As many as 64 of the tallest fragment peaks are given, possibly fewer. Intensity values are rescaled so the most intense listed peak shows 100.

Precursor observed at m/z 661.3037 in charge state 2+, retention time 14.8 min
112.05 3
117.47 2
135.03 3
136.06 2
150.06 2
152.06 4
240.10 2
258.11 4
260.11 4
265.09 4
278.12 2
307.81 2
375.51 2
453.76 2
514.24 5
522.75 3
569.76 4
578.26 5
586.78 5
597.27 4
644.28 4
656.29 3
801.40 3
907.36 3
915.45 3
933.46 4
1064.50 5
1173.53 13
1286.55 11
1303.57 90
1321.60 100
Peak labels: 150.06 [y1+], 240.10 [b2-H2O+], 258.11 [b2+], 260.11 [y2-H2O+], 278.12 [y2+], 514.24 [b8-NH3++], 522.75 [b8++], 578.26 [b9-NH3++], 586.78 [b9++], 597.27 [y9++], 656.29 [b5-NH3+], 801.40 [b6+], 915.45 [b7+], 933.46 [y7+], 1064.50 [y8+], 1321.60 [precursor+]
Candidate sequences:
  QEMQRKNEQM, probability 0.99
Chemical formula: C51H88N18O19S2 | Monoisotopic mass: 1320.5915 Da | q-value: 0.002 | Organism: Homo sapiens | Measured neutral mass: 1320.593 Da | Residues the ladder does not order: Q4-K6

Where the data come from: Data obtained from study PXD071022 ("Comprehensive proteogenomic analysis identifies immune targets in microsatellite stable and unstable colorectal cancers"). Origin (species): Homo sapiens. The sample: material: primary tumor tissue (rectum); clinical group: rectum adenocarcinoma; extract: HLA class I peptides (W6/32 immunoprecipitation). The peptides went into the measurement without being digested by a protease. Spectrometer: Orbitrap Ascend.